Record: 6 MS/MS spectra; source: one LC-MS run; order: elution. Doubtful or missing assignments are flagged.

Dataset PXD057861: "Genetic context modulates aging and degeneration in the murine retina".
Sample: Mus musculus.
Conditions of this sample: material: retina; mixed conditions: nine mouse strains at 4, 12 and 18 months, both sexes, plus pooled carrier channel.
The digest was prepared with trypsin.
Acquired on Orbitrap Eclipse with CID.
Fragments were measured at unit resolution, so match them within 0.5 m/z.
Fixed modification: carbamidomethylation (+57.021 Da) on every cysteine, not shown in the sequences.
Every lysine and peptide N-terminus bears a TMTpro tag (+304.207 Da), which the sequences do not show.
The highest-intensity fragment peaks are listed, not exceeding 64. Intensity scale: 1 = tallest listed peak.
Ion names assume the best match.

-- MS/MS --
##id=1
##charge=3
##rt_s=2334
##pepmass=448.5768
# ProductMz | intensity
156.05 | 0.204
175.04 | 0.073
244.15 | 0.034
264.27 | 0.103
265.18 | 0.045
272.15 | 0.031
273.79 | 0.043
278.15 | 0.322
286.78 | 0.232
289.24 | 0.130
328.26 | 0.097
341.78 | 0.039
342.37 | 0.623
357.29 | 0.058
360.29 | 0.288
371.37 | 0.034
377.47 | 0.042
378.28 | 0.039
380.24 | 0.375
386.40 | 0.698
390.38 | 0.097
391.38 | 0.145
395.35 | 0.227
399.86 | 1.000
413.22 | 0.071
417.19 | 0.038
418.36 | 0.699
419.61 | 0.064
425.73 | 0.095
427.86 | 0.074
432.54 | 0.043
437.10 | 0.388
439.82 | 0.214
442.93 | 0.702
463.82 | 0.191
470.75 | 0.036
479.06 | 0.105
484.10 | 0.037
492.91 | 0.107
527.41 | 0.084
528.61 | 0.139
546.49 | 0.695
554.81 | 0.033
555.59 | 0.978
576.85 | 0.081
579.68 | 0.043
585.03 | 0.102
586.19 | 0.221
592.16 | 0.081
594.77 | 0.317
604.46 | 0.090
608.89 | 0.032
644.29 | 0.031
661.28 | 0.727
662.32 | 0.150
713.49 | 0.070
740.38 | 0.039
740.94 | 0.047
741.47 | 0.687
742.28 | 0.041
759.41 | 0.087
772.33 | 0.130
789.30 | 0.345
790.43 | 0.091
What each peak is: 399.86 [b4 2+], 555.59 [b2], 661.28 [y5], 442.93 [parent-H2O 3+], 418.36 [b1], 546.49 [y4], 342.37 [b3 2+ or y3-H2O], 789.30 [y6], 278.15 [b2 2+], 360.29 [y3], 395.35 [y6 2+], 463.82 [y7 2+], 662.32 [y5 13C], 528.61 [b6 2+], 289.24 [y2], 492.91 [b5 2+], 390.38 [a1], 790.43 [y6 13C], 527.41 [a2], 175.04 [y1], 273.79 [y4 2+]
Proposed peptide: IHQDWANR (99%)
Explained intensity: 58%
Backbone bonds with an ion: 7 of 7
Residues whose order the peaks leave open: none

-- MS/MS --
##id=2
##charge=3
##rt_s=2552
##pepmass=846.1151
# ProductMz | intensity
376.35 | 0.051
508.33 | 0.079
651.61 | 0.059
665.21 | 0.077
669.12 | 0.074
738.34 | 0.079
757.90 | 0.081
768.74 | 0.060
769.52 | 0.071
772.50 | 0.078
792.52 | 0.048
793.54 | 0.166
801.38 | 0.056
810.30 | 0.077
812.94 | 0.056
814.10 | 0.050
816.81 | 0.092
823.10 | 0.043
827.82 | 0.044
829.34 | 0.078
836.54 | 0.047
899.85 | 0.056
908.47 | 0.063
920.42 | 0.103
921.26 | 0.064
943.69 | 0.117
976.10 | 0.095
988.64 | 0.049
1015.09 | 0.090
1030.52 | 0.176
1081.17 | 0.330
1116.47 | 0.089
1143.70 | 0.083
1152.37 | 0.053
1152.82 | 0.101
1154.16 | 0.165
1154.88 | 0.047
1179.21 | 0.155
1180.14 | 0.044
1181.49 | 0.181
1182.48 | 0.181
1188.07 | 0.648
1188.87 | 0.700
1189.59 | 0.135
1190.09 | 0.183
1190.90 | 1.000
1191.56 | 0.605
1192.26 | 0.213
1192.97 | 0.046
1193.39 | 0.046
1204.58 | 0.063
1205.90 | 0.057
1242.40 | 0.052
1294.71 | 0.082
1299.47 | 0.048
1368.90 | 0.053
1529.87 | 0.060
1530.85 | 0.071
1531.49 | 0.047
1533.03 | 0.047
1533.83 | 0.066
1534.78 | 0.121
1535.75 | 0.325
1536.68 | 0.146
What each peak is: 1081.17 [y20 2+], 1030.52 [y19 2+], 943.69 [y17 2+], 920.42 [y6], 1015.09 [b19 2+], 1143.70 [b10], 1294.71 [y10], 508.33 [y2], 738.34 [b5], 769.52 [y13 2+], 921.26 [y6 13C], 812.94 [y14 2+], 376.35 [b1], 1299.47 [b12]
Proposed peptide: ATSSSSSSSGVGMSVGQGR[+14.0157]GK (35%)

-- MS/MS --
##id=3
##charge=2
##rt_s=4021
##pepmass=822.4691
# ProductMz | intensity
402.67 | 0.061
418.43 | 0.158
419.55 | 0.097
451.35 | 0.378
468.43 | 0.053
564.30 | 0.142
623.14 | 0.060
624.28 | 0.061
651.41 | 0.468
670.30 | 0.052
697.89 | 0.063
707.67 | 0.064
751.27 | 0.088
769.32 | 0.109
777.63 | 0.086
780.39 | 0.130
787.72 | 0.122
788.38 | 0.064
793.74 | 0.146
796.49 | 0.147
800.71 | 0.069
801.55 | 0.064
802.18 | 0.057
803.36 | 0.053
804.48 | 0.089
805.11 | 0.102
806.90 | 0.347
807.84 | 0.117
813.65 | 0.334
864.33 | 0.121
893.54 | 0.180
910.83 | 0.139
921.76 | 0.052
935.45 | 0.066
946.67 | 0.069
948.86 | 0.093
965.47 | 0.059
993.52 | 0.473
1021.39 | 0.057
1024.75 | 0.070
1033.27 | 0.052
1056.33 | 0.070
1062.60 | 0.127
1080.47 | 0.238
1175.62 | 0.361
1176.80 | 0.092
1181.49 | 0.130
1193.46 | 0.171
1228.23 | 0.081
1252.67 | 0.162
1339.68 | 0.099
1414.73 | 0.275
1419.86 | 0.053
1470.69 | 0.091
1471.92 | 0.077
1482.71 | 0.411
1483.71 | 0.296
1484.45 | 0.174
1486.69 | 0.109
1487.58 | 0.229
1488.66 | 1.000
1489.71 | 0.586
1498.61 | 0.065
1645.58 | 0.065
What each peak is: 993.52 [b6], 651.41 [y3], 451.35 [y1], 1175.62 [b8-H2O], 813.65 [parent-H2O 2+], 1080.47 [b7], 893.54 [y5], 1193.46 [b8], 1252.67 [y8], 564.30 [y2], 780.39 [y4], 1181.49 [y7], 1062.60 [b7-H2O], 864.33 [b5], 1176.80 [b8-H2O 13C], 751.27 [b4], 623.14 [b3], 965.47 [a6], 1021.39 [y6]
Proposed peptide: SACQLESLK (99%)
Explained intensity: 37%
Backbone bonds with an ion: 8 of 8
Residues whose order the peaks leave open: none

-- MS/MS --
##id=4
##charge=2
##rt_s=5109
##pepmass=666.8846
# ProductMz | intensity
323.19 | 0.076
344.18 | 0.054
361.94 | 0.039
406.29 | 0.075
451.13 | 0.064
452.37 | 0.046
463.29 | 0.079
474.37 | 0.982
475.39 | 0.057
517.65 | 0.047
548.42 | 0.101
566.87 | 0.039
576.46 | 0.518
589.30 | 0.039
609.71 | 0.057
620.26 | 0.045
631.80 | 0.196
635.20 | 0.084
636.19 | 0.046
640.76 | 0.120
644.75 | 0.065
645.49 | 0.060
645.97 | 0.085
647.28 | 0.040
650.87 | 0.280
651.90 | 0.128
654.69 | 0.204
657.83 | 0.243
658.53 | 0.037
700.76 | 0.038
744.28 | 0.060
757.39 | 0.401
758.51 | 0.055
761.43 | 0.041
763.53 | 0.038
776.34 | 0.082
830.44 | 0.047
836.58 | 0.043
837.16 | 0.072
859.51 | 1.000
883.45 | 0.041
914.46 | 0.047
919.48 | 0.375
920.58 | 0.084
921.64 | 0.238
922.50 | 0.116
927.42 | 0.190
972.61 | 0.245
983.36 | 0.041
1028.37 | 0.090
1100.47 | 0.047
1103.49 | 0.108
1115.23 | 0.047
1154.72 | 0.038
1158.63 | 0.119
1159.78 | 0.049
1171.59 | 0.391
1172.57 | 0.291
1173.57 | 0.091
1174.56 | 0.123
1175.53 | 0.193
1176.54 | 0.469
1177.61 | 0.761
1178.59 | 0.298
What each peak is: 859.51 [b6], 474.37 [y3], 576.46 [b3], 757.39 [y6], 972.61 [b7], 657.83 [parent-H2O 2+], 927.42 [y8], 1158.63 [b8], 548.42 [a3], 463.29 [b2], 406.29 [b1], 645.49 [a4], 475.39 [y3 13C], 758.51 [y6 13C], 344.18 [y2-NH3], 1159.78 [b8 13C], 589.30 [y4]
Proposed peptide: TGIPADIWR (99%)
Explained intensity: 42%
Backbone bonds with an ion: 7 of 8
Residues whose order the peaks leave open: P4-A5

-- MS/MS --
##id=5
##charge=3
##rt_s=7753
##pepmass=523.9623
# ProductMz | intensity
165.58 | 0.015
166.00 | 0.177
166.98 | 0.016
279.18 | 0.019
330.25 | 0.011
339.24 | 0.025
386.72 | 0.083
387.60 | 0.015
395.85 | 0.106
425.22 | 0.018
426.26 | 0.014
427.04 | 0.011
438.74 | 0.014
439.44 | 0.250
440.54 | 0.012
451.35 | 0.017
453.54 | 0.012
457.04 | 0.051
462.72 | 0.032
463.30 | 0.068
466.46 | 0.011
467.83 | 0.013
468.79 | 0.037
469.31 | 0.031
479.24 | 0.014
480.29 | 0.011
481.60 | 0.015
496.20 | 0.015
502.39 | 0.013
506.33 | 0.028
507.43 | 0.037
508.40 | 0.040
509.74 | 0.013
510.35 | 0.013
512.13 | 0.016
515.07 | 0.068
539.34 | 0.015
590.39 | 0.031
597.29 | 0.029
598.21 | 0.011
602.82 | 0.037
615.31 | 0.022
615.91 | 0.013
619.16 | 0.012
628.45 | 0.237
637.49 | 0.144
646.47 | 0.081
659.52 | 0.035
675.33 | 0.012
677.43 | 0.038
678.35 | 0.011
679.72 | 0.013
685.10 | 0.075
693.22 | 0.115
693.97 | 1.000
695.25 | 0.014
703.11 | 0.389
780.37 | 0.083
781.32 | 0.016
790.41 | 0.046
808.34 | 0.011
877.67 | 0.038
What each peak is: 693.97 [b11-H2O 2+], 703.11 [b11 2+], 439.44 [b6 2+], 166.00 [y1], 637.49 [b10-H2O 2+], 693.22 [y6], 395.85 [b5 2+], 780.37 [y7], 646.47 [b10 2+], 790.41 [b5], 677.43 [b4], 877.67 [b6], 602.82 [b9 2+], 590.39 [b3], 781.32 [y7 13C], 678.35 [b4 13C]
Proposed peptide: TLASLSPETSLF (90%)
Explained intensity: 66%
Backbone bonds with an ion: 7 of 11
Residues whose order the peaks leave open: T1-A3, P7-T9

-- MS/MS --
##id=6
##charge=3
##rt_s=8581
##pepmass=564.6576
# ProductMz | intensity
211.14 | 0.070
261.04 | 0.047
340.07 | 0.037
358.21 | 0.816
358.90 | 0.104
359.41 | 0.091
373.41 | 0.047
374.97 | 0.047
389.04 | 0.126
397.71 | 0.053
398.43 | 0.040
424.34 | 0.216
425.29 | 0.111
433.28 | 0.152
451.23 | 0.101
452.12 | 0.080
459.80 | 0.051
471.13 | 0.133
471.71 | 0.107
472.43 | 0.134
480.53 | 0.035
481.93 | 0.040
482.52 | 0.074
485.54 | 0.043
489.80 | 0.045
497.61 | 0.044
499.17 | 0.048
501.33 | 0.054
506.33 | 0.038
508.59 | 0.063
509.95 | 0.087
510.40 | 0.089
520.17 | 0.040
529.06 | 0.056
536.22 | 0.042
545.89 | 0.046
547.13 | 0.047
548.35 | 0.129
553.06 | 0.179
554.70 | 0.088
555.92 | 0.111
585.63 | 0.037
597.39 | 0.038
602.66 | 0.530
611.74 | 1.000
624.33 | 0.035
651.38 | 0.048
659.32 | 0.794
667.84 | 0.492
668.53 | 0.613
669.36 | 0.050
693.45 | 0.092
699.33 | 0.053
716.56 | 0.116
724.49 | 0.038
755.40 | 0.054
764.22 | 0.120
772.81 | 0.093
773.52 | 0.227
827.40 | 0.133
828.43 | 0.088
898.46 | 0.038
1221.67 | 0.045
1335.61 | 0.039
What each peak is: 611.74 [b8 2+], 358.21 [y3], 659.32 [b9-H2O 2+], 602.66 [b8-H2O 2+], 667.84 [b9 2+], 424.34 [a1], 433.28 [b5 2+], 471.13 [y4], 827.40 [y7], 764.22 [b11-H2O 2+], 716.56 [b10 2+], 772.81 [b11 2+], 693.45 [b3], 828.43 [y7 13C], 554.70 [b7 2+], 261.04 [y2], 545.89 [b7-H2O 2+], 1221.67 [b8], 898.46 [y8]
Proposed peptide: FLQTAENILPLE (90%)
Explained intensity: 58%
Backbone bonds with an ion: 8 of 11
Residues whose order the peaks leave open: F1-Q3, E6-N7